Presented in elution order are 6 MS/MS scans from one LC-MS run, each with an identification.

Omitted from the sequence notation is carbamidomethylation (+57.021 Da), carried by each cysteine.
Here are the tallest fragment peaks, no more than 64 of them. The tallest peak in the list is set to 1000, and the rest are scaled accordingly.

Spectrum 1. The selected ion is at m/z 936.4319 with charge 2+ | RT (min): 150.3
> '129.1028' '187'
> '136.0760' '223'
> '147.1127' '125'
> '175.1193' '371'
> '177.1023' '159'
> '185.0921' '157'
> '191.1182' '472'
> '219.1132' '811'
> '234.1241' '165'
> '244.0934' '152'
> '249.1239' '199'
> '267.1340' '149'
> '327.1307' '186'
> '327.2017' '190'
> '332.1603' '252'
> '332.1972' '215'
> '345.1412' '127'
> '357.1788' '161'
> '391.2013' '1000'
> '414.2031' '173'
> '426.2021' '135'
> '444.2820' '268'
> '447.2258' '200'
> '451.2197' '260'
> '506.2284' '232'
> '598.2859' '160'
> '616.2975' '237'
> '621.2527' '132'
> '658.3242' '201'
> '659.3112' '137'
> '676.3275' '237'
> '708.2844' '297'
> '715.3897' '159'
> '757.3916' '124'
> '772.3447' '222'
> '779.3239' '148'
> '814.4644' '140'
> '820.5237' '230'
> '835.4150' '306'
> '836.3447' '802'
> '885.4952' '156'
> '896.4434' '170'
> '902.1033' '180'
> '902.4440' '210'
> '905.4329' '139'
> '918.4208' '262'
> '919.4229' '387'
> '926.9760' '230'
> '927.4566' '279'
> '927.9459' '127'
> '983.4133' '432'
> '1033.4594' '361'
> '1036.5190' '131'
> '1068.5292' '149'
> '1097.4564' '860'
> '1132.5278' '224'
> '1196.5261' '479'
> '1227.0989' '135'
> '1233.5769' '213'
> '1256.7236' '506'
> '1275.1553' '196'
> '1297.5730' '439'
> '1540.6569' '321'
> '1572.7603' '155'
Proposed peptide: AFIDQTVNFGASDDPM[+15.9949]K (prob. 0.99)
Elemental formula: C81H122N20O29S
Mass error: +4.5 ppm
Intensity explained: 57%
Assigned peaks:
> '129.1028' '187' y_1-H2O+
> '136.0760' '223' n/a
> '147.1127' '125' y_1+
> '175.1193' '371' n/a
> '177.1023' '159' n/a
> '185.0921' '157' n/a
> '191.1182' '472' a_2+
> '219.1132' '811' b_2+
> '234.1241' '165' n/a
> '244.0934' '152' DQ internal
> '249.1239' '199' n/a
> '267.1340' '149' n/a
> '327.1307' '186' DQT-H2O internal
> '327.2017' '190' y_3-CH4SO+
> '332.1603' '252' n/a
> '332.1972' '215' b_3+
> '345.1412' '127' DQT internal
> '357.1788' '161' IDQ internal
> '391.2013' '1000' y_3+
> '414.2031' '173' n/a
> '426.2021' '135' n/a
> '444.2820' '268' n/a
> '447.2258' '200' b_4+
> '451.2197' '260' n/a
> '506.2284' '232' y_4+
> '598.2859' '160' n/a
> '616.2975' '237' n/a
> '621.2527' '132' y_5+
> '658.3242' '201' b_6-H2O+
> '659.3112' '137' n/a
> '676.3275' '237' b_6+
> '708.2844' '297' y_6+
> '715.3897' '159' n/a
> '757.3916' '124' b_7-H2O+
> '772.3447' '222' y_8-CH4SO+
> '779.3239' '148' y_7+
> '814.4644' '140' n/a
> '820.5237' '230' n/a
> '835.4150' '306' n/a
> '836.3447' '802' y_8+
> '885.4952' '156' n/a
> '896.4434' '170' n/a
> '902.1033' '180' n/a
> '902.4440' '210' n/a
> '905.4329' '139' n/a
> '918.4208' '262' n/a
> '919.4229' '387' n/a
> '926.9760' '230' n/a
> '927.4566' '279' n/a
> '927.9459' '127' n/a
> '983.4133' '432' y_9+
> '1033.4594' '361' y_10-CH4SO+
> '1036.5190' '131' b_9+
> '1068.5292' '149' n/a
> '1097.4564' '860' y_10+
> '1132.5278' '224' y_11-CH4SO+
> '1196.5261' '479' y_11+
> '1227.0989' '135' n/a
> '1233.5769' '213' y_12-CH4SO+
> '1256.7236' '506' n/a
> '1275.1553' '196' n/a
> '1297.5730' '439' y_12+
> '1540.6569' '321' y_14+
> '1572.7603' '155' n/a

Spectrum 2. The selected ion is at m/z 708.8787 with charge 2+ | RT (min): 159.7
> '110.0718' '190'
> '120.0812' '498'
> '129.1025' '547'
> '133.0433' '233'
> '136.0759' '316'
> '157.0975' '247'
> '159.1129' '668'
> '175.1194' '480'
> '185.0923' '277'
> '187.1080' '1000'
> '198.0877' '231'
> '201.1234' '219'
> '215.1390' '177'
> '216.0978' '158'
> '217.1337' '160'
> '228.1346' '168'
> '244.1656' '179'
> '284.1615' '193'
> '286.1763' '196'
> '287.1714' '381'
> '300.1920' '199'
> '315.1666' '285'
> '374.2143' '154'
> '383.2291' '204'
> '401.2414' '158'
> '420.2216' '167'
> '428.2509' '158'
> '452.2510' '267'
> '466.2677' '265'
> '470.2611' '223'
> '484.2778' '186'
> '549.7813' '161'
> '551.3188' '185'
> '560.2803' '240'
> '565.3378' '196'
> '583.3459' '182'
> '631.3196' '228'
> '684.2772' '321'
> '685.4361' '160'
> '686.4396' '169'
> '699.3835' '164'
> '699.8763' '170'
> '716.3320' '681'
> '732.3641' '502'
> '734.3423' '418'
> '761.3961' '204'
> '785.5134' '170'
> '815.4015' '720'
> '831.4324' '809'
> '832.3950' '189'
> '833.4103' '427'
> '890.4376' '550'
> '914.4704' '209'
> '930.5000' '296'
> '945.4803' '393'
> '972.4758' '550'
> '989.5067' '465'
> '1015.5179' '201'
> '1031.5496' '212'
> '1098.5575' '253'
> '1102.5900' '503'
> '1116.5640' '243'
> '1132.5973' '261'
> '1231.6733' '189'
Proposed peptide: ASGVLVEEVTWAR (prob. 0.99)
Elemental formula: C63H101N17O20
Mass error: +1.4 ppm
Intensity explained: 21%
Assigned peaks:
> '110.0718' '190' n/a
> '120.0812' '498' n/a
> '129.1025' '547' n/a
> '133.0433' '233' n/a
> '136.0759' '316' n/a
> '157.0975' '247' n/a
> '159.1129' '668' n/a
> '175.1194' '480' y_1+
> '185.0923' '277' n/a
> '187.1080' '1000' n/a
> '198.0877' '231' b_3-H2O+
> '201.1234' '219' n/a
> '215.1390' '177' n/a
> '216.0978' '158' b_3+
> '217.1337' '160' n/a
> '228.1346' '168' n/a
> '244.1656' '179' n/a
> '284.1615' '193' n/a
> '286.1763' '196' n/a
> '287.1714' '381' a_4+
> '300.1920' '199' n/a
> '315.1666' '285' b_4+
> '374.2143' '154' n/a
> '383.2291' '204' n/a
> '401.2414' '158' n/a
> '420.2216' '167' n/a
> '428.2509' '158' b_5+
> '452.2510' '267' n/a
> '466.2677' '265' n/a
> '470.2611' '223' n/a
> '484.2778' '186' n/a
> '549.7813' '161' n/a
> '551.3188' '185' n/a
> '560.2803' '240' n/a
> '565.3378' '196' n/a
> '583.3459' '182' n/a
> '631.3196' '228' n/a
> '684.2772' '321' n/a
> '685.4361' '160' n/a
> '686.4396' '169' n/a
> '699.3835' '164' n/a
> '699.8763' '170' precursor-H2O++
> '716.3320' '681' n/a
> '732.3641' '502' n/a
> '734.3423' '418' n/a
> '761.3961' '204' y_6+
> '785.5134' '170' n/a
> '815.4015' '720' n/a
> '831.4324' '809' n/a
> '832.3950' '189' n/a
> '833.4103' '427' n/a
> '890.4376' '550' y_7+
> '914.4704' '209' n/a
> '930.5000' '296' n/a
> '945.4803' '393' n/a
> '972.4758' '550' y_8-NH3+
> '989.5067' '465' y_8+
> '1015.5179' '201' n/a
> '1031.5496' '212' n/a
> '1098.5575' '253' n/a
> '1102.5900' '503' y_9+
> '1116.5640' '243' n/a
> '1132.5973' '261' n/a
> '1231.6733' '189' n/a

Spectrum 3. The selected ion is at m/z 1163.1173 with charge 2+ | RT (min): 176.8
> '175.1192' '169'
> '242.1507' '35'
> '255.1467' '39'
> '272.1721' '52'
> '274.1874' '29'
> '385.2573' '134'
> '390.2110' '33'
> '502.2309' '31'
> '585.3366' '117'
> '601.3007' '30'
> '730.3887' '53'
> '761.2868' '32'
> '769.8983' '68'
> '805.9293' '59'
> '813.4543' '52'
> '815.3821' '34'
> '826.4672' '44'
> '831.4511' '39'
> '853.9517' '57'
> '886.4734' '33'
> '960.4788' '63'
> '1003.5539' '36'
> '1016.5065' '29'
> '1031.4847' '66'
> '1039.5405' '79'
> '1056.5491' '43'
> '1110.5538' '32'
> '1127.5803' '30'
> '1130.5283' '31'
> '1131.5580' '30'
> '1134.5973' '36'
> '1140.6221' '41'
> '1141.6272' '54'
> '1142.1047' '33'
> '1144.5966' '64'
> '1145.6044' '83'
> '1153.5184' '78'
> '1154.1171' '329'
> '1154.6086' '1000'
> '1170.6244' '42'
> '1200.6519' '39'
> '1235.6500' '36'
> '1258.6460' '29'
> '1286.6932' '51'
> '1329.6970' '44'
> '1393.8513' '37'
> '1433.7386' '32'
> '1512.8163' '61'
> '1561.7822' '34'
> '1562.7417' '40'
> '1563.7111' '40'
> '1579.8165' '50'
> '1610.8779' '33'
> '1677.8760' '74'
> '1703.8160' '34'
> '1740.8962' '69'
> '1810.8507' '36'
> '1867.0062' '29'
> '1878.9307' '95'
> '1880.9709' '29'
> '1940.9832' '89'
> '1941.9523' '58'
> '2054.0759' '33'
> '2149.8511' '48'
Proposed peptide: QSVIMAVSSGLGRPEVEAELPR (prob. 0.90)
Elemental formula: C99H169N29O33S
Mass error: +1.8 ppm
Intensity explained: 56%
Assigned peaks:
> '175.1192' '169' y_1+
> '242.1507' '35' n/a
> '255.1467' '39' y_2-NH3+
> '272.1721' '52' y_2+
> '274.1874' '29' n/a
> '385.2573' '134' y_3+
> '390.2110' '33' n/a
> '502.2309' '31' n/a
> '585.3366' '117' y_5+
> '601.3007' '30' n/a
> '730.3887' '53' n/a
> '761.2868' '32' n/a
> '769.8983' '68' n/a
> '805.9293' '59' n/a
> '813.4543' '52' y_7+
> '815.3821' '34' n/a
> '826.4672' '44' n/a
> '831.4511' '39' n/a
> '853.9517' '57' n/a
> '886.4734' '33' n/a
> '960.4788' '63' b_10+
> '1003.5539' '36' n/a
> '1016.5065' '29' n/a
> '1031.4847' '66' n/a
> '1039.5405' '79' y_9+
> '1056.5491' '43' b_11-NH3+
> '1110.5538' '32' n/a
> '1127.5803' '30' n/a
> '1130.5283' '31' n/a
> '1131.5580' '30' n/a
> '1134.5973' '36' n/a
> '1140.6221' '41' n/a
> '1141.6272' '54' n/a
> '1142.1047' '33' n/a
> '1144.5966' '64' n/a
> '1145.6044' '83' n/a
> '1153.5184' '78' n/a
> '1154.1171' '329' precursor-H2O++
> '1154.6086' '1000' precursor-NH3++
> '1170.6244' '42' n/a
> '1200.6519' '39' n/a
> '1235.6500' '36' y_11-NH3+
> '1258.6460' '29' n/a
> '1286.6932' '51' b_13+
> '1329.6970' '44' n/a
> '1393.8513' '37' n/a
> '1433.7386' '32' n/a
> '1512.8163' '61' n/a
> '1561.7822' '34' n/a
> '1562.7417' '40' n/a
> '1563.7111' '40' n/a
> '1579.8165' '50' y_15-NH3+
> '1610.8779' '33' n/a
> '1677.8760' '74' y_16-H2O+
> '1703.8160' '34' n/a
> '1740.8962' '69' b_17+
> '1810.8507' '36' n/a
> '1867.0062' '29' n/a
> '1878.9307' '95' n/a
> '1880.9709' '29' y_18-NH3+
> '1940.9832' '89' b_19+
> '1941.9523' '58' n/a
> '2054.0759' '33' b_20+
> '2149.8511' '48' n/a

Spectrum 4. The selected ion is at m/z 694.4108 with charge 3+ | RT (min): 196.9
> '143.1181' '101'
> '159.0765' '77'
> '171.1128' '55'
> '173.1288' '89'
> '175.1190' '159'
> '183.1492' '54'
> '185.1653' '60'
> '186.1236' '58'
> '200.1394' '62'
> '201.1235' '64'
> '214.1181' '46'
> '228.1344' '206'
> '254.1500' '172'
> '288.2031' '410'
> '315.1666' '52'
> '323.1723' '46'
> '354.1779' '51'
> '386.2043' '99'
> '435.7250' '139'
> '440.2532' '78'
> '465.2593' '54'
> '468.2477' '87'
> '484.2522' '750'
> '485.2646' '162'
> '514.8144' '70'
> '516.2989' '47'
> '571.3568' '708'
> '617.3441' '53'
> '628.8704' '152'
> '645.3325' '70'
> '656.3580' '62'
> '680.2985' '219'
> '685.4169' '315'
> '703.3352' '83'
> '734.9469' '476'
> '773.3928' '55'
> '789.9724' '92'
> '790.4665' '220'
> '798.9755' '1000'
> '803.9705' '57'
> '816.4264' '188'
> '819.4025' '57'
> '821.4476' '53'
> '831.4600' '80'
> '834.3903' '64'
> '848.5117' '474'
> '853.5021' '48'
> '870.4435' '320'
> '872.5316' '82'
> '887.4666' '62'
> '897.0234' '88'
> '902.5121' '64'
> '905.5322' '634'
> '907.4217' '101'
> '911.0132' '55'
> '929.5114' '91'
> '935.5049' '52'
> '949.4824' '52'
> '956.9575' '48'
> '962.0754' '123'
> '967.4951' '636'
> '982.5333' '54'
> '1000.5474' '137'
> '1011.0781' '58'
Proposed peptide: ASLNVQVLDIRPSLSTVLR (prob. 0.99)
Elemental formula: C91H161N27O28
Mass error: +4.9 ppm
Intensity explained: 57%
Assigned peaks:
> '143.1181' '101' n/a
> '159.0765' '77' b_2+
> '171.1128' '55' n/a
> '173.1288' '89' SL-CO internal
> '175.1190' '159' y_1+
> '183.1492' '54' n/a
> '185.1653' '60' n/a
> '186.1236' '58' NV-CO internal
> '200.1394' '62' LN-CO internal
> '201.1235' '64' SL internal
> '214.1181' '46' NV internal
> '228.1344' '206' LN internal
> '254.1500' '172' b_3-H2O+
> '288.2031' '410' y_2+
> '315.1666' '52' SLN internal
> '323.1723' '46' n/a
> '354.1779' '51' n/a
> '386.2043' '99' b_4+
> '435.7250' '139' n/a
> '440.2532' '78' n/a
> '465.2593' '54' n/a
> '468.2477' '87' b_5-NH3+
> '484.2522' '750' n/a
> '485.2646' '162' n/a
> '514.8144' '70' y_9++
> '516.2989' '47' n/a
> '571.3568' '708' y_10++
> '617.3441' '53' n/a
> '628.8704' '152' y_11++
> '645.3325' '70' n/a
> '656.3580' '62' n/a
> '680.2985' '219' n/a
> '685.4169' '315' y_12++
> '703.3352' '83' n/a
> '734.9469' '476' y_13++
> '773.3928' '55' n/a
> '789.9724' '92' y_14-H2O++
> '790.4665' '220' y_14-NH3++
> '798.9755' '1000' y_14++
> '803.9705' '57' n/a
> '816.4264' '188' n/a
> '819.4025' '57' n/a
> '821.4476' '53' n/a
> '831.4600' '80' n/a
> '834.3903' '64' n/a
> '848.5117' '474' y_15++
> '853.5021' '48' n/a
> '870.4435' '320' n/a
> '872.5316' '82' n/a
> '887.4666' '62' n/a
> '897.0234' '88' y_16-NH3++
> '902.5121' '64' n/a
> '905.5322' '634' y_16++
> '907.4217' '101' n/a
> '911.0132' '55' n/a
> '929.5114' '91' n/a
> '935.5049' '52' n/a
> '949.4824' '52' n/a
> '956.9575' '48' n/a
> '962.0754' '123' y_17++
> '967.4951' '636' n/a
> '982.5333' '54' n/a
> '1000.5474' '137' n/a
> '1011.0781' '58' n/a
Another precursor seems to contribute: FGIGGDGVILALPPQGQGDLR [z=3] - y_6+ 645.3325, y_7+ 773.3928, b_9+ 816.4264, y_8+ 870.4435, b_10+ 929.5114, y_9+ 967.4951, b_11+ 1000.5474

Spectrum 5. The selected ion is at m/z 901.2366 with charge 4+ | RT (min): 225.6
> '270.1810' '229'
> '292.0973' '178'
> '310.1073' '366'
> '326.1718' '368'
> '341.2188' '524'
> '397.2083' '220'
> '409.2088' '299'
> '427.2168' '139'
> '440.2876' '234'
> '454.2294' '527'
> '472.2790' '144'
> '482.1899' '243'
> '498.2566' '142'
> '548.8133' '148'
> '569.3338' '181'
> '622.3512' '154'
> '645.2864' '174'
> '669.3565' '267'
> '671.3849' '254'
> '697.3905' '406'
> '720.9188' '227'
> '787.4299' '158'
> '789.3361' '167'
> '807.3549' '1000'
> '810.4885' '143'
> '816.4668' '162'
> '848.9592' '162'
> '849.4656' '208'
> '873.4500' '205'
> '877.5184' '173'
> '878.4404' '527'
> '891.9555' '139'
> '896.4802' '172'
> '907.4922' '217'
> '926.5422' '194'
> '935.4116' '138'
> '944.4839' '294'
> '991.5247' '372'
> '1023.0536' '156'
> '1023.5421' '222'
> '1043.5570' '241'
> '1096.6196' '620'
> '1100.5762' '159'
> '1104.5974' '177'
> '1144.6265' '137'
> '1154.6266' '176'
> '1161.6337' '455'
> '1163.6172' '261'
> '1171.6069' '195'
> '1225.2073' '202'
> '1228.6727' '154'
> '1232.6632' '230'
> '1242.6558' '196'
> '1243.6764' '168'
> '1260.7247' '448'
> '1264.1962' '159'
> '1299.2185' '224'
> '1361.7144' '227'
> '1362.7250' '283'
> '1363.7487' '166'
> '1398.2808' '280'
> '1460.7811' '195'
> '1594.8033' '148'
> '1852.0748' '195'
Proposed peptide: VVAAGPALHPTIVDVLAQVKPLSGDAFGAPEVTAM[+15.9949]GS (prob. 0.90)
Elemental formula: C161H261N41O50S
Mass error: +8.6 ppm
Intensity explained: 36%
Assigned peaks:
> '270.1810' '229' b_3+
> '292.0973' '178' y_3-H2O+
> '310.1073' '366' y_3+
> '326.1718' '368' PEV internal
> '341.2188' '524' b_4+
> '397.2083' '220' APEV internal
> '409.2088' '299' n/a
> '427.2168' '139' PEVT internal
> '440.2876' '234' n/a
> '454.2294' '527' n/a
> '472.2790' '144' n/a
> '482.1899' '243' y_5+
> '498.2566' '142' PEVTA internal
> '548.8133' '148' n/a
> '569.3338' '181' n/a
> '622.3512' '154' n/a
> '645.2864' '174' n/a
> '669.3565' '267' n/a
> '671.3849' '254' b_14++
> '697.3905' '406' n/a
> '720.9188' '227' b_15++
> '787.4299' '158' n/a
> '789.3361' '167' y_8-H2O+
> '807.3549' '1000' y_8+
> '810.4885' '143' n/a
> '816.4668' '162' b_9+
> '848.9592' '162' n/a
> '849.4656' '208' n/a
> '873.4500' '205' n/a
> '877.5184' '173' n/a
> '878.4404' '527' n/a
> '891.9555' '139' n/a
> '896.4802' '172' n/a
> '907.4922' '217' n/a
> '926.5422' '194' b_19++
> '935.4116' '138' y_10+
> '944.4839' '294' n/a
> '991.5247' '372' n/a
> '1023.0536' '156' n/a
> '1023.5421' '222' n/a
> '1043.5570' '241' n/a
> '1096.6196' '620' n/a
> '1100.5762' '159' n/a
> '1104.5974' '177' n/a
> '1144.6265' '137' n/a
> '1154.6266' '176' n/a
> '1161.6337' '455' n/a
> '1163.6172' '261' n/a
> '1171.6069' '195' n/a
> '1225.2073' '202' b_25++
> '1228.6727' '154' n/a
> '1232.6632' '230' n/a
> '1242.6558' '196' n/a
> '1243.6764' '168' n/a
> '1260.7247' '448' b_26++
> '1264.1962' '159' n/a
> '1299.2185' '224' n/a
> '1361.7144' '227' n/a
> '1362.7250' '283' n/a
> '1363.7487' '166' n/a
> '1398.2808' '280' b_29++
> '1460.7811' '195' n/a
> '1594.8033' '148' n/a
> '1852.0748' '195' b_19+

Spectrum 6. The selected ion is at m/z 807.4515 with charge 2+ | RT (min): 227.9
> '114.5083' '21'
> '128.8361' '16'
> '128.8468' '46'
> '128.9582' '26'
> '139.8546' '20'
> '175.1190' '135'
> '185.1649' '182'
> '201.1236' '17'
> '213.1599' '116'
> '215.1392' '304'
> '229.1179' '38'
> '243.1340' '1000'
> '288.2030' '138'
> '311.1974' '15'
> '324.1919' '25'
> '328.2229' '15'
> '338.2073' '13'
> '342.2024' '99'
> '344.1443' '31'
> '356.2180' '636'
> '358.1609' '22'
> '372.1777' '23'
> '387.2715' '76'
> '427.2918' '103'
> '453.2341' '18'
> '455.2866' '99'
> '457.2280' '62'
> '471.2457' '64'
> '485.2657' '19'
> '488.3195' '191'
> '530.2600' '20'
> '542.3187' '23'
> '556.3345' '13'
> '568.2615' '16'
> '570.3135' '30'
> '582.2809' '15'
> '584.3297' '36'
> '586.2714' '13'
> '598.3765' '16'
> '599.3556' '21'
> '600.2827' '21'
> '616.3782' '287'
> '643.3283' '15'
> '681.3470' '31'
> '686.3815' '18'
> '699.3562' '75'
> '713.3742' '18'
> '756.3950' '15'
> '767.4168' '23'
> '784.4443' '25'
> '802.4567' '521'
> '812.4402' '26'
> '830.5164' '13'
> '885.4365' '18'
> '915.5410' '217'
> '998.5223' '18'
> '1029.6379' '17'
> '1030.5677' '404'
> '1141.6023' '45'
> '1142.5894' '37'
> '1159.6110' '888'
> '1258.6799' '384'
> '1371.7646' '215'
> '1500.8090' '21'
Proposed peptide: LELVEDLWQTVLR (prob. 0.99)
Elemental formula: C74H120N18O22
Mass error: +3.7 ppm
Intensity explained: 93%
Assigned peaks:
> '114.5083' '21' n/a
> '128.8361' '16' n/a
> '128.8468' '46' n/a
> '128.9582' '26' n/a
> '139.8546' '20' n/a
> '175.1190' '135' y_1+
> '185.1649' '182' LV-CO internal
> '201.1236' '17' TV internal
> '213.1599' '116' LV internal
> '215.1392' '304' a_2+
> '229.1179' '38' VE internal
> '243.1340' '1000' b_2+
> '288.2030' '138' y_2+
> '311.1974' '15' n/a
> '324.1919' '25' ELV-H2O internal
> '328.2229' '15' a_3+
> '338.2073' '13' b_3-H2O+
> '342.2024' '99' ELV internal
> '344.1443' '31' VED internal
> '356.2180' '636' b_3+
> '358.1609' '22' EDL internal
> '372.1777' '23' n/a
> '387.2715' '76' y_3+
> '427.2918' '103' a_4+
> '453.2341' '18' n/a
> '455.2866' '99' b_4+
> '457.2280' '62' LVED internal
> '471.2457' '64' ELVE internal
> '485.2657' '19' n/a
> '488.3195' '191' y_4+
> '530.2600' '20' n/a
> '542.3187' '23' n/a
> '556.3345' '13' a_5+
> '568.2615' '16' n/a
> '570.3135' '30' n/a
> '582.2809' '15' n/a
> '584.3297' '36' b_5+
> '586.2714' '13' n/a
> '598.3765' '16' n/a
> '599.3556' '21' y_5-NH3+
> '600.2827' '21' n/a
> '616.3782' '287' y_5+
> '643.3283' '15' n/a
> '681.3470' '31' b_6-H2O+
> '686.3815' '18' y_11++
> '699.3562' '75' b_6+
> '713.3742' '18' n/a
> '756.3950' '15' n/a
> '767.4168' '23' n/a
> '784.4443' '25' y_6-H2O+
> '802.4567' '521' y_6+
> '812.4402' '26' b_7+
> '830.5164' '13' n/a
> '885.4365' '18' n/a
> '915.5410' '217' y_7+
> '998.5223' '18' b_8+
> '1029.6379' '17' n/a
> '1030.5677' '404' y_8+
> '1141.6023' '45' y_9-H2O+
> '1142.5894' '37' y_9-NH3+
> '1159.6110' '888' y_9+
> '1258.6799' '384' y_10+
> '1371.7646' '215' y_11+
> '1500.8090' '21' y_12+

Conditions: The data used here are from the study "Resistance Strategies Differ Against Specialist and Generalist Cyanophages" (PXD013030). Experimental condition: organism: Synechococcus; treatment: cyanophage infection. enzyme=trypsin. The fragmentation method was HCD, and the measurements were made on Q Exactive.